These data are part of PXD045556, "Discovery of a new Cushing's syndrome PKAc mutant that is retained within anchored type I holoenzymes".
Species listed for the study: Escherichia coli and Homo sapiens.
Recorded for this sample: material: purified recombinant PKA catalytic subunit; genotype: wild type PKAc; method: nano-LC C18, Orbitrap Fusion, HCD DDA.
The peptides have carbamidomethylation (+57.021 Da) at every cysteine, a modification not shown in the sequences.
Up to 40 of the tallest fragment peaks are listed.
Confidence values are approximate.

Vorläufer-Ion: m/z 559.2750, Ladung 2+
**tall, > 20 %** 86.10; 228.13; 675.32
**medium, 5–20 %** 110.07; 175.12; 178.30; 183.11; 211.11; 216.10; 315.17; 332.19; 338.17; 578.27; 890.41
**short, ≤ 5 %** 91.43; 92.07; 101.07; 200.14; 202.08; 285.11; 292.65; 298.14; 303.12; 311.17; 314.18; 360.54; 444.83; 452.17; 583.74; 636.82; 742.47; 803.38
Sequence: LNSQPACTAR 99%
PTMs: only the fixed ones | Chemical formula: C44H76N16O16S | Theoretical neutral mass: 1116.5346 Da | Precursor error: +0.8 ppm | Share of listed intensity explained: 77% | Observed mass: 1116.535 Da
Peak labels: 175.12: y1, 578.27: y5, 675.32: y6, 338.17: y6^2, 803.38: y7, 890.41: y8, 228.13: b2, 315.17: b3, 211.11: b2-NH3, 298.14: b3-NH3, 200.14: a2, 202.08: internal NS, 216.10: internal SQ, 86.10: immonium L/I, 101.07: immonium Q